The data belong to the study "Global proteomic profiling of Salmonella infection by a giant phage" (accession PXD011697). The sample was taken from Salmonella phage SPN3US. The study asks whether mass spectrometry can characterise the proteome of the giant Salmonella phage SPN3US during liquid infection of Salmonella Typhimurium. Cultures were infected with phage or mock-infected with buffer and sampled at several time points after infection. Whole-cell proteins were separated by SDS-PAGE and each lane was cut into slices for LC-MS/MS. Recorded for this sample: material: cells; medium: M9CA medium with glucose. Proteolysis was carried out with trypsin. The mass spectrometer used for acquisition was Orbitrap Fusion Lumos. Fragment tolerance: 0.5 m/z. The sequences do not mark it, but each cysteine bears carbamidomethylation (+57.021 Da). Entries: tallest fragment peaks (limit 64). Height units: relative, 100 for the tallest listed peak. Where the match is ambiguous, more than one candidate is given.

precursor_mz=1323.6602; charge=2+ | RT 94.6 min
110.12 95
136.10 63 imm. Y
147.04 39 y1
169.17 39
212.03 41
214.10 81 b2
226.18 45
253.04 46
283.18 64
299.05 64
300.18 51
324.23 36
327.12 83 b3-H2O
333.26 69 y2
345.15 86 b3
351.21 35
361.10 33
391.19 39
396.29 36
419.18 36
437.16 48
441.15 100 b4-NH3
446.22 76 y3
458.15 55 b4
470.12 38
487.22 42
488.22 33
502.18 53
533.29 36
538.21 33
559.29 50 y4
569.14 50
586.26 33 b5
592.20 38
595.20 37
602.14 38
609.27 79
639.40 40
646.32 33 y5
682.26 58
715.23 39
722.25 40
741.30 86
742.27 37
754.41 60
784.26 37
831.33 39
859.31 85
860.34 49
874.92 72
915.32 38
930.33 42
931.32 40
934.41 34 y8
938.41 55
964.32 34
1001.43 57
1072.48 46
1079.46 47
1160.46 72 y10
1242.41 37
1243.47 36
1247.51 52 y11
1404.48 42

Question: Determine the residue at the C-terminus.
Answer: Lysine (K).

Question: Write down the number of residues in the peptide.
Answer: Number of residues: 23.

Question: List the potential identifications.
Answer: VNMLQYSTYSVISPEGCASILWK (confidence 0.90)

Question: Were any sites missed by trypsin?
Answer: The peptide contains none.

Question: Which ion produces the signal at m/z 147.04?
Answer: At m/z 147.04 the ion is y1, which denotes the last residue (K), charge 1+.